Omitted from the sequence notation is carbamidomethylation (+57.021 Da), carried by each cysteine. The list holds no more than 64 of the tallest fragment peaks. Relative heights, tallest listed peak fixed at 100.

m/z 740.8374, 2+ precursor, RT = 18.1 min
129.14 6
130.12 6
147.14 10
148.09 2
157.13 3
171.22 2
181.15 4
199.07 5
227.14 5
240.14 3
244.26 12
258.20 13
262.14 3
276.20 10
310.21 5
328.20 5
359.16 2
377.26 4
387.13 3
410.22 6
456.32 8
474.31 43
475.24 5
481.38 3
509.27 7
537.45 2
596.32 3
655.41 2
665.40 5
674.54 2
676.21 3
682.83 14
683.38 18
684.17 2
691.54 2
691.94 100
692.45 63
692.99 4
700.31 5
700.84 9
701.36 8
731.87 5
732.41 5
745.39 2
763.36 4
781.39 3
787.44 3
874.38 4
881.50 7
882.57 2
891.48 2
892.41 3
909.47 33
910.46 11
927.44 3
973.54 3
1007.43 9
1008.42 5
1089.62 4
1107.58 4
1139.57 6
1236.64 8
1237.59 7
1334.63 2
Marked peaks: 147.14 y1, 276.20 y2, 377.26 y3, 474.31 y4, 700.31 y6, 787.44 y7, 874.38 y8, 973.54 y9, 244.26 b2, 781.39 b7, 1007.43 b9, 1334.63 b12, 130.12 y1-NH3, 258.20 y2-H2O, 359.16 y3-H2O, 456.32 y4-H2O, 1139.57 y11-H3PO4, 227.14 b2-NH3, 410.22 b4-H3PO4, 509.27 b5-H3PO4, 596.32 b6-H3PO4, 763.36 b7-H2O, 909.47 b9-H3PO4, 1107.58 b11-H3PO4, 1236.64 b12-H3PO4, 683.38 b7-H3PO4 or y6-NH3, 691.94 precursor-H3PO4²⁺, 731.87 precursor-H2O²⁺, 475.24 y4 iso1, 910.46 b9-H3PO4 iso1, 1008.42 b9 iso1
Best hit: RSPS[+79.9663]VSSPEPTEK
Probability: 95%
Modified residues: phosphorylation on S4
Chemical formula: C58H98N17O26P
Error: -0.3 ppm
Bonds covered: 9 of 12
Protein: Serine/arginine repetitive matrix protein 2 (Srrm2, Q8BTI8)
Residues: 1682-1694
Taxon: Mus musculus

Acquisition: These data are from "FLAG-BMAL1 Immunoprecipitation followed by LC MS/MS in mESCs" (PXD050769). Taxonomy: Mus musculus. Sample conditions: strain: embryonic stem cells; material: nuclear extract; genotype: FLAG-BMAL1 expressing; treatment: anti-FLAG immunoprecipitation; extract: anti-FLAG pull-down, on-bead tryptic digest. Digest: trypsin. Spectra were recorded on LTQ Orbitrap using HCD fragmentation. Low-resolution MS/MS; allow 0.5 m/z on fragment masses.